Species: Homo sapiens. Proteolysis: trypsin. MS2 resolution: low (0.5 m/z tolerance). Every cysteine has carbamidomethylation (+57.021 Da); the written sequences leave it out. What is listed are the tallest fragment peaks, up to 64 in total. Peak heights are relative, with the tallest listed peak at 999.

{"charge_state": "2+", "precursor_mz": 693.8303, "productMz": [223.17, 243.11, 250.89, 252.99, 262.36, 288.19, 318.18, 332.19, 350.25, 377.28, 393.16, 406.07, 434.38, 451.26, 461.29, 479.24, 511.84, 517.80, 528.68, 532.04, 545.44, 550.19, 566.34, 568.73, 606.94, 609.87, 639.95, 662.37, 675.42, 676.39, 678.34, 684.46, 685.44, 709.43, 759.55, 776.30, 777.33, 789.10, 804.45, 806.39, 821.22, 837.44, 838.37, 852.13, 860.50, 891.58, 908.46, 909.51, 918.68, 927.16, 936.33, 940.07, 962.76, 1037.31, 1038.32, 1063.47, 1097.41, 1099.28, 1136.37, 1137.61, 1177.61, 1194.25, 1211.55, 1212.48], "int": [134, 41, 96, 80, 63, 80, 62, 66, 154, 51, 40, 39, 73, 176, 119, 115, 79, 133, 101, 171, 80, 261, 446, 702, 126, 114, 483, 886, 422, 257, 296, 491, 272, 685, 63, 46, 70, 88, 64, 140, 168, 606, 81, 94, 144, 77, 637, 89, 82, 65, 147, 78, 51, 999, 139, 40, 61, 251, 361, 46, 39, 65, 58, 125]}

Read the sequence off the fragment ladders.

A precursor at m/z 693.8303 with charge 2+ means a neutral mass of 1385.646 Da.

From the C-terminus, the y series, with water plus one proton (19.018) as its origin:
y2 288.19: +269.17 = a gap that fits L/I + R (order open)
y3 451.26: +163.07 = Y
y4 566.34: +115.08 = D
y ion 709.43: +143.09 = a gap, left open
y ion 837.44: +128.01 = K/Q
y ion 908.46: +71.02 = A
y ion 1037.31: +128.85 = E
y ion 1136.37: +99.06 = V
Interval from the last y ion to the full peptide (MH+): 250.28 = a gap that fits H + L/I, or S + Y (order open)

b series read N-terminus first; origin at a proton (1.007):
b2 250.89: +249.88 = a gap that fits H + L/I, or S + Y (order open)
b3 350.25: +99.36 = V
b4 479.24: +128.99 = E
b5 550.19: +70.95 = A
b6 678.34: +128.15 = K/Q
b ion 821.22: +142.88 = a gap, left open
b ion 936.33: +115.11 = D
b ion 1099.28: +162.95 = Y
b ion 1212.48: +113.20 = L/I
The whole peptide (MH+ - H2O) lies 156.16 above the last b ion, matching R

The steps fix (249.88 Da)VEA(K/Q)(142.88 Da)DYLR, where a mass stands for residues that they leave open. L = Leu or Ile.

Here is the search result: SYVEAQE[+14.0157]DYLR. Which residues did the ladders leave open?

The gap of 249.88 is SY, calculated 250.095.
The gap of 142.88 is E[+14.0157], calculated 143.058.
Total: 1385.646 Da calculated, 1385.646 Da from the precursor.

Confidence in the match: 0.90
Fragment annotation: 223.17: a2, 250.89: b2, 288.19: y2, 332.19: b3-H2O, 350.25: b3, 434.38: y3-NH3, 451.26: y3, 461.29: b4-H2O, 479.24: b4, 550.19: b5, 566.34: y4, 568.73: y9²⁺, 678.34: b6, 684.46: precursor-H2O²⁺, 709.43: y5, 804.45: b7-NH3, 821.22: b7, 837.44: y6, 838.37: y6 iso1, 908.46: y7, 909.51: y7 iso1, 936.33: b8, 1037.31: y8, 1038.32: y8 iso1, 1099.28: b9, 1136.37: y9, 1212.48: b10